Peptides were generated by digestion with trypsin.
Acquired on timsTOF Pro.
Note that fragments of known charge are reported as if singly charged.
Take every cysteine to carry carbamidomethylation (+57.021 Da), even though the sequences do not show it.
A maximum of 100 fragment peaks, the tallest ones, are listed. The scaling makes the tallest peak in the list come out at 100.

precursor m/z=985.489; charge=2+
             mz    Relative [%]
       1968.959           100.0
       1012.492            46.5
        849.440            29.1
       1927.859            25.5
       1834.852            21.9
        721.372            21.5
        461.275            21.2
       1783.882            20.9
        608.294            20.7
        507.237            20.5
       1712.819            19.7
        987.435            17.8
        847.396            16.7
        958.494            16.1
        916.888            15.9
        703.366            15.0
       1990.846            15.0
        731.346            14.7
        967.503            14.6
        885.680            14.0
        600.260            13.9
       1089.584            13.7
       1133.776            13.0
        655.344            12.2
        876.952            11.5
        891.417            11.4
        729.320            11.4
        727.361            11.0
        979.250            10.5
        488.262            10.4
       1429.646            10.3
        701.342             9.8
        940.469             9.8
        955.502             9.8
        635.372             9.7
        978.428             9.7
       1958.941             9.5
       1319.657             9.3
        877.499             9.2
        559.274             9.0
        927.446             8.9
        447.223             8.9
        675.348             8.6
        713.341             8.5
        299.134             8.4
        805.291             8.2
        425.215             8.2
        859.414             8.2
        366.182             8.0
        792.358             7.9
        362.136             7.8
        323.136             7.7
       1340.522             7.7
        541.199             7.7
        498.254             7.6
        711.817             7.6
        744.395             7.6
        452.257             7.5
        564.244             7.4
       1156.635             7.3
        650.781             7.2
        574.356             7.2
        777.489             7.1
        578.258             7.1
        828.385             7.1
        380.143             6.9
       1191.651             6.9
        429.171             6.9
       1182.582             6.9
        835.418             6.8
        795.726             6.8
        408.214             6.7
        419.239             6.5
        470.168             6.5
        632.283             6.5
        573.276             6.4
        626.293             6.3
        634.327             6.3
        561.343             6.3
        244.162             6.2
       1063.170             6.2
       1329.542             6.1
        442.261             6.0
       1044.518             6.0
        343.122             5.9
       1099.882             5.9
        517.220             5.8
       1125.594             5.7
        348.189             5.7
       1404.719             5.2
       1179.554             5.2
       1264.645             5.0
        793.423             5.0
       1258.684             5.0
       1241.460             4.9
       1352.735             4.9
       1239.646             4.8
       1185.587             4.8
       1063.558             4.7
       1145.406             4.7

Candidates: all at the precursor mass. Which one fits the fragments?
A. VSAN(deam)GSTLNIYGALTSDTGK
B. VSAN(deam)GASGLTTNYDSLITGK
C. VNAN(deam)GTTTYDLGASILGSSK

Candidate A. Tally of matched b and y ions: 12 for A, 3 for B and 0 for C.

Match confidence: 95%
Ion assignments: 1012.492 (y10) | 849.440 (y9) | 721.372 (y7) | 1783.882 (y18) | 608.294 (y6) | 507.237 (y5) | 1712.819 (y17) | 958.494 (b10) | 703.366 (y7-H2O) | 731.346 (b8) | 600.260 (b7-H2O) | 940.469 (b10-H2O) | 927.446 (y19-NH3²⁺) | 713.341 (b8-H2O) | 828.385 (b9-NH3) | 517.220 (b6) | 1125.594 (y11) | 1239.646 (y12)